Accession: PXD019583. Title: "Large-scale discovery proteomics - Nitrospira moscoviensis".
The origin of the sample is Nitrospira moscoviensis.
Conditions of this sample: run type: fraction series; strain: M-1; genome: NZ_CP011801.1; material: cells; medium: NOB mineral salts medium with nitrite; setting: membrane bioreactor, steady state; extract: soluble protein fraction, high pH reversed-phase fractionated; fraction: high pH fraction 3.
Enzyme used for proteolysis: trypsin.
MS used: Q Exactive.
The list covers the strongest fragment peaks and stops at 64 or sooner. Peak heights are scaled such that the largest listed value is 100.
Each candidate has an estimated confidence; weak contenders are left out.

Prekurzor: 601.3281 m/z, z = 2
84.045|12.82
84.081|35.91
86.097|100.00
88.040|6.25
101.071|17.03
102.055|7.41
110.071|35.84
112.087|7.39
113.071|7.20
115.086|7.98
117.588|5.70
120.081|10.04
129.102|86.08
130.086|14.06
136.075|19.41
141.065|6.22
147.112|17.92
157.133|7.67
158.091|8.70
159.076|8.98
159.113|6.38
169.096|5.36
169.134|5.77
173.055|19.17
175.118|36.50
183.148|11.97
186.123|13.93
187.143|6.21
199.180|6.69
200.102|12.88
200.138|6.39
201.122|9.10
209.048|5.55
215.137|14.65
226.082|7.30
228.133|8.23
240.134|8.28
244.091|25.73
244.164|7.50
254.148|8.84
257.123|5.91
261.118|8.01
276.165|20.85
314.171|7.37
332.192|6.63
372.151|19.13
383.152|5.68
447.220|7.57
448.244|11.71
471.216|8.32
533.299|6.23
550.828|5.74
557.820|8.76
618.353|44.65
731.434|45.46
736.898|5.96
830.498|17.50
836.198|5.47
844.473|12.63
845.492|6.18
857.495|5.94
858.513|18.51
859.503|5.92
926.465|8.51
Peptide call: DGAQVIGLTATR - confident, 99%
Formula: C50H88N16O18 | Calculated monoisotopic mass: 1200.6463 Da | Precursor mass error: -3.8 ppm | Matched intensity: 44% | Cleavages seen: 8 of 11 | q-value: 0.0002 | Protein match: Putative 2-octaprenyl-3-methyl-6-methoxy-1, 4-benzoquinol hydroxylase (NITMOv2_2393, A0A0K2GCY0) | Species: Nitrospira moscoviensis | Neutral mass: 1200.642 Da | Stretches of unproven order: D1-G2, G7-L8, T9-A10
Fragment assignments:
m/z 175.118: y1
m/z 276.165: y2
m/z 448.244: y4
m/z 618.353: y6
m/z 731.434: y7
m/z 830.498: y8
m/z 173.055: b2
m/z 244.091: b3
m/z 372.151: b4
m/z 471.216: b5
m/z 158.091: y1-NH3
m/z 226.082: b3-H2O
m/z 88.040: a1
m/z 257.123: GAQ internal
m/z 84.045: imm. Q-NH3
m/z 86.097: imm. L/I
m/z 101.071: imm. Q
m/z 112.087: imm. R-NH3